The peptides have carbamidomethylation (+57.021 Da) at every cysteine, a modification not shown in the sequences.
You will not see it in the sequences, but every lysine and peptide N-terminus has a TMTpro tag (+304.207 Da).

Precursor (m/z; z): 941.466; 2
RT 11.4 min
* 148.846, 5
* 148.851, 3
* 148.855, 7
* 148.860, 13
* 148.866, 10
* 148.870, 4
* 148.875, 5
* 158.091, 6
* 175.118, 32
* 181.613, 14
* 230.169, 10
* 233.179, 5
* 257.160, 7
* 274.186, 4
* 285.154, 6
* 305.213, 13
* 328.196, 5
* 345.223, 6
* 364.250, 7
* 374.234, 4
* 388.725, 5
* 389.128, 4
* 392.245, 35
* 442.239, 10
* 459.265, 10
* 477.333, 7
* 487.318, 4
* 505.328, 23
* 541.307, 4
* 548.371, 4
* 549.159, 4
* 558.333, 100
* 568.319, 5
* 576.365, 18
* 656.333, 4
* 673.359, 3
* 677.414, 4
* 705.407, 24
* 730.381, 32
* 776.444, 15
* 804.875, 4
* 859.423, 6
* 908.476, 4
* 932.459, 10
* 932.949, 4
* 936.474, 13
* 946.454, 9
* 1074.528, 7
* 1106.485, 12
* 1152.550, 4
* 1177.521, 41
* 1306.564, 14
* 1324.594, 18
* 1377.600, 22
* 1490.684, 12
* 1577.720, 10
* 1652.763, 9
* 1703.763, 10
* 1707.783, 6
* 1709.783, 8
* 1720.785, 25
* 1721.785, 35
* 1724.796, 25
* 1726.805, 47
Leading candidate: SLAEACSEGDVNAVR, near certain, 99%
PTMs: only the fixed ones | Molecular formula: C70[13C]7H129N21[15N]2O29S | Monoisotopic mass: 1880.9223 Da | Share of listed intensity explained: 66% | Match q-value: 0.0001 | Protein: Ankyrin repeat domain-containing protein 17 (ANKRD17, O75179) | Residues: 237-251 | Residues the ladder does not order: none
Marked peaks:
558.33  y5+
1177.52  y11+
392.25  b1+
730.38  y7+
175.12  y1+
705.41  b4+
505.33  b2+
1377.60  y13+
576.37  b3+
1324.59  b10+
776.44  b5+
1306.56  y12+
305.21  intact tag
936.47  b6+
1490.68  y14+
1106.49  y10+
459.27  y4+
442.24  y4-NH3+
932.46  p-H2O++
946.45  y9+
477.33  a2+
364.25  a1+
257.16  y2-NH3+
345.22  y3+
859.42  y8+
285.15  internal VNA
158.09  y1-NH3+
328.20  y3-NH3+
274.19  y2+
389.13  internal SEGD
677.41  a4+
656.33  y6-NH3+
541.31  y5-NH3+
487.32  b2-H2O+
908.48  a6+
1152.55  b8+
548.37  a3+
932.95  p-NH3++
673.36  y6+

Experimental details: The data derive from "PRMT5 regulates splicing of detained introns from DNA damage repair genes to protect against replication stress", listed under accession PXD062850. The sample was prepared from Homo sapiens. The study asks why Merkel cell carcinoma cells are sensitive to PRMT5 inhibition. Cells were treated with a PRMT5 inhibitor for 4, 8 or 12 days and profiled by multiplexed TMT proteomics, alongside CRISPR screening and transcriptome analysis of detained intron splicing. Sample conditions: material: Merkel cell carcinoma cells. Peptides were generated by digestion with trypsin. Measured on Orbitrap Eclipse (HCD).